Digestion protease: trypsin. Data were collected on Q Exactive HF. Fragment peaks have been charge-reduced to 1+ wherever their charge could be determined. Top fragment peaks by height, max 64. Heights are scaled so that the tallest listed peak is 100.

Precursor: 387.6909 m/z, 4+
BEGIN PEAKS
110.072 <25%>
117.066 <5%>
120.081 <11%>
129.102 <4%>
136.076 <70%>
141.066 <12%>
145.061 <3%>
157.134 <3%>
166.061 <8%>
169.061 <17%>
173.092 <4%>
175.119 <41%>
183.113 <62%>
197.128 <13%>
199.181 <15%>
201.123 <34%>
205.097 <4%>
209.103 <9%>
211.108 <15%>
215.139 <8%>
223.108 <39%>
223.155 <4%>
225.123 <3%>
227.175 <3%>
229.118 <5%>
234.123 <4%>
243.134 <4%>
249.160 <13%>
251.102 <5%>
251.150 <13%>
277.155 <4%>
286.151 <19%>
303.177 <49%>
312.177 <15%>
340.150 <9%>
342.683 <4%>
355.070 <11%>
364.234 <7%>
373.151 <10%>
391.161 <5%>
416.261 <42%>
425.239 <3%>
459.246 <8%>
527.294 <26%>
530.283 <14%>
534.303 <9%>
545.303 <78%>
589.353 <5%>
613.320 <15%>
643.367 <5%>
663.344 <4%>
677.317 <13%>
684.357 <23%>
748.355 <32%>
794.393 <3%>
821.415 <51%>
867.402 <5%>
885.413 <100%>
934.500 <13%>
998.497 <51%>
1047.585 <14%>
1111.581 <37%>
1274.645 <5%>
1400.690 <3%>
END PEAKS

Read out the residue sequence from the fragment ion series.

With a charge of 4+, the precursor at m/z 387.6909 amounts to 1546.734 Da as a neutral molecule.

y ladder, starting at 19.018 for water plus a proton, read from the C-terminus:
y1 175.119: +156.101 = R
y2 312.177: +137.058 = H
y3 459.246: +147.069 = F
y4 530.283: +71.037 = A
y5 677.317: +147.034 = M(+15.99)
y6 748.355: +71.038 = A
y7 885.413: +137.058 = H
y8 998.497: +113.084 = L/I
y9 1111.581: +113.084 = L/I
y10 1274.645: +163.064 = Y
Final y -> MH+: 273.10 = a gap that could be C(+57.02) + L/I, or S + W

That gives <273.10>YLLHAM(ox)AFHR; these steps do not settle the rest. Any L could be I.

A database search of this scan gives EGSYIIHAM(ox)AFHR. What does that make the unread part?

273.10: EGS, 273.096 by calculation
Total: 1546.735 Da calculated, 1546.734 Da from the precursor.

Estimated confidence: 0.99
Identified fragments: 885.413: y7, 136.076: Y immonium, 998.497: y8, 821.415: y7-CH4SO, 175.119: y1, 1111.581: y9, 748.355: y6, 527.294: internal-YIIH, 110.072: H immonium, 684.357: y6-CH4SO, 169.061: b2-H2O, 312.177: y2, 613.320: y5-CH4SO, 530.283: y4, 1047.585: y9-CH4SO, 934.500: y8-CH4SO, 677.317: y5, 120.081: F immonium, 459.246: y3, 364.234: internal-IIH, 1274.645: y10, 1400.690: y12-H2O